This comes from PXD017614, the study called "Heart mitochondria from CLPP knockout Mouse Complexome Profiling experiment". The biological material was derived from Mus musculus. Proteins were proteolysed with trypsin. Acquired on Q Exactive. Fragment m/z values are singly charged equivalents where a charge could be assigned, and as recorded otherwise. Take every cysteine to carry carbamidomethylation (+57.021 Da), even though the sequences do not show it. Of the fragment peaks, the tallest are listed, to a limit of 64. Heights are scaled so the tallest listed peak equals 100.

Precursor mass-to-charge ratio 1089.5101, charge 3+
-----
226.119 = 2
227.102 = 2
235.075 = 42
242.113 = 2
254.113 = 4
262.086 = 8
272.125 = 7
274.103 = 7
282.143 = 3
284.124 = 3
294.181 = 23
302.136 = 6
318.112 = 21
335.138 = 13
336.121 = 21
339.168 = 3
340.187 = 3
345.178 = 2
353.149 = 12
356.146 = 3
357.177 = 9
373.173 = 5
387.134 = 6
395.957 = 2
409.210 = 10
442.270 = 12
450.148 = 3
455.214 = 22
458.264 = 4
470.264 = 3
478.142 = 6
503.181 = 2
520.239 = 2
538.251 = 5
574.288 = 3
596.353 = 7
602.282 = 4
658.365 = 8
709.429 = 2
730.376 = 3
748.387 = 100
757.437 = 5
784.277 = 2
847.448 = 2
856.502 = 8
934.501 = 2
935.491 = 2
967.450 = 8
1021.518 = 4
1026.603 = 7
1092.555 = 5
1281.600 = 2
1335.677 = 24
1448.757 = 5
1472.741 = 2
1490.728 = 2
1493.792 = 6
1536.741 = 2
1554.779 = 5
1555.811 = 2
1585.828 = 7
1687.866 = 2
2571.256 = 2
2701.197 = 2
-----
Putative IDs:
1) SM(ox)TCPTTGIPEEM(ox)LTHIGSVASSVPLEDFK [90%]
Mods: oxidation on M2 and oxidation on M13
Intensity explained: 67%
Bond coverage: 12 of 29
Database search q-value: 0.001
Protein: 2-oxoglutarate dehydrogenase-like, mitochondrial (Ogdhl, E9Q7L0)
Species: Mus musculus
Measured neutral mass: 3265.508 Da
Annotated peaks: 227.102 = int(PE), 235.075 = b2, 262.086 = int(TC), 272.125 = b3-64, 294.181 = y2, 318.112 = b3-18, 336.121 = b3, 340.187 = int(IPE), 345.178 = int(SVAS), 356.146 = int(PEE), 357.177 = int(PTTG), 409.210 = y3, 455.214 = int(PLED), 478.142 = b4-18, 503.181 = int(PEEM(ox)), 520.239 = y4-18, 538.251 = y4, 602.282 = int(PLEDF), 730.376 = y6-18, 748.387 = y6, 847.448 = y7, 1021.518 = y9, 1092.555 = y10, 1335.677 = y13, 1448.757 = y14, 1585.828 = y15